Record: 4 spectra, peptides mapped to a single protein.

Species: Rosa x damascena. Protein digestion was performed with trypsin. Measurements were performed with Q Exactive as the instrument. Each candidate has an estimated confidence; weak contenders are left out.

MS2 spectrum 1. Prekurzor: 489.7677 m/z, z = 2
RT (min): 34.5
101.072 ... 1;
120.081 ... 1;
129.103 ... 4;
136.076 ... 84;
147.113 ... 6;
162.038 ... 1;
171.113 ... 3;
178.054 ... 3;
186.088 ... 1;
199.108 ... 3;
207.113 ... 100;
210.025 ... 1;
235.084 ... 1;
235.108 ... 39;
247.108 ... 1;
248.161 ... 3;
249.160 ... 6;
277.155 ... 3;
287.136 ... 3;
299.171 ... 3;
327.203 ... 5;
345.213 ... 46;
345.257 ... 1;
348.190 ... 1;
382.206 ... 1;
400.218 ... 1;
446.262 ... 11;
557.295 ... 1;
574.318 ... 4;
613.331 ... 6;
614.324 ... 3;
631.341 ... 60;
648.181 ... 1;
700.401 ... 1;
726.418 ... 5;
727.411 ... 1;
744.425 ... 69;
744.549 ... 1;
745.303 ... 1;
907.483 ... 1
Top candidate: AYLGQTPTK
Reliability: 99%
Peak assignments:
* 101.072 = immonium Q
* 129.103 = y(1)-H2O+
* 136.076 = immonium Y
* 147.113 = y(1)+
* 171.113 = int(LG)
* 186.088 = int(GQ)
* 199.108 = int(TP)
* 207.113 = a(2)+
* 235.108 = b(2)+
* 248.161 = y(2)+
* 249.160 = int(YL-CO)
* 277.155 = int(YL)
* 287.136 = int(GQT)
* 299.171 = int(LGQ)
* 327.203 = y(3)-H2O+
* 345.213 = y(3)+
* 348.190 = b(3)+
* 400.218 = int(LGQT)
* 446.262 = y(4)+
* 557.295 = y(5)-NH3+
* 574.318 = y(5)+
* 613.331 = y(6)-H2O+
* 631.341 = y(6)+
* 726.418 = y(7)-H2O+
* 744.425 = y(7)+
* 907.483 = y(8)+

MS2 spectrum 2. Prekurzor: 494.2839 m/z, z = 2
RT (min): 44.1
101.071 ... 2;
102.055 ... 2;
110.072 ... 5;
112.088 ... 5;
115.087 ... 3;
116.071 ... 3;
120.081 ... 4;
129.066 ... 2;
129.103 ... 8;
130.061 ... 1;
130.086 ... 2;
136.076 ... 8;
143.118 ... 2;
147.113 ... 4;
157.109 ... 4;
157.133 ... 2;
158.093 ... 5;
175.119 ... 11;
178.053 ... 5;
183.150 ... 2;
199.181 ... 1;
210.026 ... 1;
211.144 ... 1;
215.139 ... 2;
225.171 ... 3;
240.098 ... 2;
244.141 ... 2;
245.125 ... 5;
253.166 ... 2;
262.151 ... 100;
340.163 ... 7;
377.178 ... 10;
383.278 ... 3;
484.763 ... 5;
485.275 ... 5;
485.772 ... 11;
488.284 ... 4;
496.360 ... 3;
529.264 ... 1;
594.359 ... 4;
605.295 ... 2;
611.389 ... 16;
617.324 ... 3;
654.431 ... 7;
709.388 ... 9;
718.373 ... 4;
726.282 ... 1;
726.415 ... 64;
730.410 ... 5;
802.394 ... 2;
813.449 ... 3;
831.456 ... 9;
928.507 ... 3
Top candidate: RLLLDDSR
Reliability: 99%
Peak assignments:
* 112.088 = immonium R-NH3
* 157.109 = y(1)-H2O+
* 158.093 = y(1)-NH3+
* 175.119 = y(1)+
* 244.141 = y(2)-H2O+
* 245.125 = y(2)-NH3+
* 253.166 = b(2)-NH3+
* 262.151 = y(2)+
* 377.178 = y(3)+
* 383.278 = b(3)+
* 485.275 = parent-H2O++
* 485.772 = parent-NH3++
* 496.360 = b(4)+
* 594.359 = b(5)-NH3+
* 605.295 = y(5)+
* 611.389 = b(5)+
* 709.388 = b(6)-NH3+
* 718.373 = y(6)+
* 726.415 = b(6)+
* 813.449 = b(7)+
* 831.456 = y(7)+

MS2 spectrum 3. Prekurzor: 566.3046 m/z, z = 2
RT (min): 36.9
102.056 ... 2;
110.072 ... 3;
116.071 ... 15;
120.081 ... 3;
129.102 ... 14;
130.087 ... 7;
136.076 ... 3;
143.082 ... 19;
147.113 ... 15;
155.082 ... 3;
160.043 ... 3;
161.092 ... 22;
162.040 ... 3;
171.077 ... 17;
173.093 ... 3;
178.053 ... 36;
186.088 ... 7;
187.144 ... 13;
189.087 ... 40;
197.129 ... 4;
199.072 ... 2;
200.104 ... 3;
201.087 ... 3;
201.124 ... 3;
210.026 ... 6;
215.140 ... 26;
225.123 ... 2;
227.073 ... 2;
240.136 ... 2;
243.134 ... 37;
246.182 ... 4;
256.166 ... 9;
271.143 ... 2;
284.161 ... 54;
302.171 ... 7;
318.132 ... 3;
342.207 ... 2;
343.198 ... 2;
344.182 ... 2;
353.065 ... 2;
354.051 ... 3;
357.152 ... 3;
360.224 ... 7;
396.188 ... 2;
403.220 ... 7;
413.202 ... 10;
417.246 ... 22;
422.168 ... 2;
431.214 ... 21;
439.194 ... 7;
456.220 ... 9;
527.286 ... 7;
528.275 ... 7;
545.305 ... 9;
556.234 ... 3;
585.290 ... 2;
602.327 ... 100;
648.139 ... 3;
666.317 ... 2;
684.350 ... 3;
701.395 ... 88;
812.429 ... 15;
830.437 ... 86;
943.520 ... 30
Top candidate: STIEVGQGNVK
Reliability: 99%
Peak assignments:
* 102.056 = immonium E
* 129.102 = y(1)-H2O+
* 130.087 = y(1)-NH3+
* 147.113 = y(1)+
* 161.092 = a(2)+
* 171.077 = b(2)-H2O+
* 186.088 = int(GQ)
* 187.144 = int(TI-CO)
* 189.087 = b(2)+
* 197.129 = int(TI-H2O)
* 215.140 = int(TI)
* 225.123 = int(IE-H2O)
* 243.134 = int(IE)
* 246.182 = y(2)+
* 271.143 = int(GNV)
* 284.161 = b(3)-H2O+
* 302.171 = b(3)+
* 343.198 = y(3)-NH3+
* 344.182 = int(TIE)
* 357.152 = int(GQGN)
* 360.224 = y(3)+
* 403.220 = a(4)+
* 413.202 = b(4)-H2O+
* 417.246 = y(4)+
* 431.214 = b(4)+
* 528.275 = y(5)-NH3+
* 545.305 = y(5)+
* 602.327 = y(6)+
* 701.395 = y(7)+
* 812.429 = y(8)-H2O+
* 830.437 = y(8)+
* 943.520 = y(9)+

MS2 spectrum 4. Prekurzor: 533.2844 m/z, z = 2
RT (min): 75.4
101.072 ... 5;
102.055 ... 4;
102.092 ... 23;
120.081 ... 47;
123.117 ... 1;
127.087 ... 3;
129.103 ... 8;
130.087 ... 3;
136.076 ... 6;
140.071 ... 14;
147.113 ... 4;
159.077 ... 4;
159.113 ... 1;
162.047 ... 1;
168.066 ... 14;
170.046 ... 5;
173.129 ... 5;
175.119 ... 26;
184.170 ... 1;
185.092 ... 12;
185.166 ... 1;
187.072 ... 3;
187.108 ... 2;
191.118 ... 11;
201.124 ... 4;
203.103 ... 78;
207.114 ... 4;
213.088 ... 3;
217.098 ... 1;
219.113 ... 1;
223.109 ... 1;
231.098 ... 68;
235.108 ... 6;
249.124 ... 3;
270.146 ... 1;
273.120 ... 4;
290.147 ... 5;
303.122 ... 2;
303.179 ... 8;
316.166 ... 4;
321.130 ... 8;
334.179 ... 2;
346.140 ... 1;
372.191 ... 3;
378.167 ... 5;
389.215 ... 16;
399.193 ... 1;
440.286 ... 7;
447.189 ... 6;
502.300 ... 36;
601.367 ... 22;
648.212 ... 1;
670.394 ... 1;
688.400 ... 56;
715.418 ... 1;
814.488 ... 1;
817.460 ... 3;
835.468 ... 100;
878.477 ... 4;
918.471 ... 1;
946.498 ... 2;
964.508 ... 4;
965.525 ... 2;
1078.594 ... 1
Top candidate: TEFSVLVDR
Reliability: 99%
Peak assignments:
* 102.055 = immonium E
* 120.081 = immonium F
* 159.113 = int(SV-CO)
* 175.119 = y(1)+
* 187.108 = int(SV)
* 203.103 = a(2)+
* 207.114 = int(FS-CO)
* 213.088 = b(2)-H2O+
* 217.098 = int(FS-H2O)
* 231.098 = b(2)+
* 235.108 = int(FS)
* 273.120 = y(2)-NH3+
* 290.147 = y(2)+
* 316.166 = int(FSV-H2O)
* 334.179 = int(FSV)
* 372.191 = y(3)-NH3+
* 378.167 = b(3)+
* 389.215 = y(3)+
* 447.189 = b(4)-H2O+
* 502.300 = y(4)+
* 601.367 = y(5)+
* 670.394 = y(6)-H2O+
* 688.400 = y(6)+
* 817.460 = y(7)-H2O+
* 835.468 = y(7)+
* 946.498 = y(8)-H2O+
* 964.508 = y(8)+

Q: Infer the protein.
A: Putative alpha-mannosidase (RchiOBHm_Chr2g0176471, A0A2P6S6P1, Rosa chinensis).

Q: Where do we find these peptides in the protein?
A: AYLGQTPTK (110-118), STIEVGQGNVK (164-174), TEFSVLVDR (354-362), RLLLDDSR (381-388).

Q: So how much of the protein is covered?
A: They cover 6% of the protein, 37 of its 597 residues.